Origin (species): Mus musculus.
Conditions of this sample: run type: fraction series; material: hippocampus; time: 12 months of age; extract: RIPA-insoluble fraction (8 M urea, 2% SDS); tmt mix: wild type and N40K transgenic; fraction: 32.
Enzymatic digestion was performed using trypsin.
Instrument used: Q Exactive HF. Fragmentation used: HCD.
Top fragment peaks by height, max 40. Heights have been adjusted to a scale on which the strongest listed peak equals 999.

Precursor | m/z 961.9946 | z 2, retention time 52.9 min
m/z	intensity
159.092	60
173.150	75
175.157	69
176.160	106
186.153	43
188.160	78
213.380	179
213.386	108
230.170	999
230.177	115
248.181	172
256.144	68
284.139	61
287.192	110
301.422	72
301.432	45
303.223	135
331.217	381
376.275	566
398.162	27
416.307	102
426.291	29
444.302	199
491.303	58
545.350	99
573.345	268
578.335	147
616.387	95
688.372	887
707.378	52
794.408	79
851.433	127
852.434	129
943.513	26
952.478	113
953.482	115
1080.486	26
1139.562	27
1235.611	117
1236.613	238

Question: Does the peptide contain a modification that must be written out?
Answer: Yes, namely a TMT 6/10/11-plex tag on the N-terminus and a TMT 6/10/11-plex tag on K13.

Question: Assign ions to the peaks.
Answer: 376.275 is y1; 491.303 is y2; 578.335 is y3; 707.378 is y4; 794.408 is y5; 851.433 is y6; 952.478 is y7; 1235.611 is y9; 331.217 is b1; 444.302 is b2; 573.345 is b3; 688.372 is b4; 426.291 is b2-H2O; 303.223 is a1; 416.307 is a2; 545.350 is a3; 953.482 is p-NH3++; 256.144 is int. PW-CO; 284.139 is int. PW; 159.092 is immonium W; 230.170 is cleaved tag; 852.434 is y6 isotope

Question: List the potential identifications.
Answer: [TMT6plex]-TLEDPWTGSESDK[TMT6plex] - firm, 99%

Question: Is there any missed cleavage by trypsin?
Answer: Missed sites: 0.

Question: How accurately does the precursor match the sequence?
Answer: theoretical_mz=961.9910; error=+3.7 ppm.

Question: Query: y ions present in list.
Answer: y1, y2, y3, y4, y5, y6, y7 and y9.

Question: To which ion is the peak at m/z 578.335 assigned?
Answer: m/z 578.335 = y3; the last 3 residues (SDK), charge 1+.